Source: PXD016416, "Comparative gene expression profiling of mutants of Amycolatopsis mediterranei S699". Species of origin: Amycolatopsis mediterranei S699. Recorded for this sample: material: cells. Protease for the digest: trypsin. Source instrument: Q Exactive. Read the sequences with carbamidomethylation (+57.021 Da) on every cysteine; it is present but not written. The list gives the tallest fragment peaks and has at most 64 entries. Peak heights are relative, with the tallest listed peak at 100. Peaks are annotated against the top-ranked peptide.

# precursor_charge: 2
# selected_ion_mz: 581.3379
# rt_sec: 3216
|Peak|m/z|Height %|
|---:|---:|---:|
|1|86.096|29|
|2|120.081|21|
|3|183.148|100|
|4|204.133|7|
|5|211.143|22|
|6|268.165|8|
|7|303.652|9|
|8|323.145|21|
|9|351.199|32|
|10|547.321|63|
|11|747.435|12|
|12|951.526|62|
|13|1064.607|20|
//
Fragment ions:
  204.133 y2
  351.199 y3
  547.321 y5
  747.435 y7
  951.526 y9
  1064.607 y10
  211.143 b2
  268.165 b3
  183.148 a2
  86.096 immonium L/I
  120.081 immonium F
Best hit: PLGFSLPVFGK, very high, 99%
PTMs: none
Calculated monoisotopic mass: 1160.6594 Da
Backbone bonds with an ion: 7 of 10
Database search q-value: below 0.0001
Species: Amycolatopsis mediterranei
Neutral mass: 1160.661 Da